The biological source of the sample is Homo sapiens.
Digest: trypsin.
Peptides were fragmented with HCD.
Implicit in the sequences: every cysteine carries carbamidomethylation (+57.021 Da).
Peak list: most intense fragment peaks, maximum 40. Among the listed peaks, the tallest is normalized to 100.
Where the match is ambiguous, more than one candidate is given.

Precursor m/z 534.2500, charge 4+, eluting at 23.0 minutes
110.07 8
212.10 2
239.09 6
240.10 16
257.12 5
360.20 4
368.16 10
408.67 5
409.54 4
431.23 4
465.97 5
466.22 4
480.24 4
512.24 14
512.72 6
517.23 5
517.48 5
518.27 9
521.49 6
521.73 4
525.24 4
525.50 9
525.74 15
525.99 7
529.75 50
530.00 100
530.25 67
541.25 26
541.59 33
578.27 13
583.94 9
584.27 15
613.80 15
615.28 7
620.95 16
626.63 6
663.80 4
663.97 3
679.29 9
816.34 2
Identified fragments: 360.20 (y4), 431.23 (y5), 518.27 (y6), 512.24 (y15+++), 541.25 (y16+++), 583.94 (y17+++), 626.63 (y18+++), 257.12 (b2), 240.10 (b2-NH3), 368.16 (b3-NH3), 529.75 (precursor-H2O++++), 530.00 (precursor-NH3++++), 110.07 (immonium H), 530.25 (precursor-NH3++++ isotope), 541.59 (y16+++ isotope), 584.27 (y17+++ isotope)
Suggested sequence: QQQQSGN[Deamidated]HPITVHCSAGAGR [toss-up]; or QQQQ[Deamidated]SGNHPITVHCSAGAGR [long shot]; or QQQ[Deamidated]QSGNHPITVHCSAGAGR [long shot]
The peaks do not settle the modification site.
Protein: Receptor-type tyrosine-protein phosphatase alpha (PTPRA, P18433)